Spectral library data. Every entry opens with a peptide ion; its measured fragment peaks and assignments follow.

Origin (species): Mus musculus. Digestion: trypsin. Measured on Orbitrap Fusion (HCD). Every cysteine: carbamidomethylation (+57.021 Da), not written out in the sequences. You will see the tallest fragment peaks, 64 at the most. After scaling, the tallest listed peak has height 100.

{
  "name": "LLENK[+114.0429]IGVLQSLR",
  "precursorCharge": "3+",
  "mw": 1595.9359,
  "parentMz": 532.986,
  "msms": [[104.983, 12], [120.081, 24], [129.102, 7], [134.993, 53], [136.076, 36], [136.989, 12], [149.045, 7], [163.112, 5], [167.055, 11], [173.128, 5], [173.473, 11], [175.119, 10, "y1"], [191.118, 9], [199.181, 100, "a2"], [201.123, 7], [219.111, 9], [221.084, 13], [225.043, 23], [227.175, 39, "b2"], [232.141, 23], [239.095, 43], [260.198, 6], [261.091, 9], [267.117, 5], [278.113, 9], [295.104, 9], [299.062, 20], [347.166, 8], [369.123, 6], [375.235, 14, "y3"], [486.294, 18], [503.294, 30, "y4"], [518.274, 4], [581.309, 5], [589.300, 8], [599.324, 5], [610.192, 9], [616.377, 33, "y5"], [618.315, 6], [623.351, 7], [712.402, 7, "b5"], [715.445, 7, "y6"], [718.357, 6], [723.274, 10], [724.286, 12], [736.434, 5], [772.468, 74, "y7"], [850.488, 16], [851.337, 10], [852.338, 16], [885.554, 21, "y8"], [902.503, 6], [963.560, 15, "b8-H2O"], [981.573, 5, "b8"], [1016.516, 14], [1017.516, 18], [1062.633, 5], [1087.546, 13], [1088.553, 18], [1150.477, 5], [1151.498, 13], [1152.520, 8], [1234.627, 17], [1235.621, 44]]
}
Confidence: high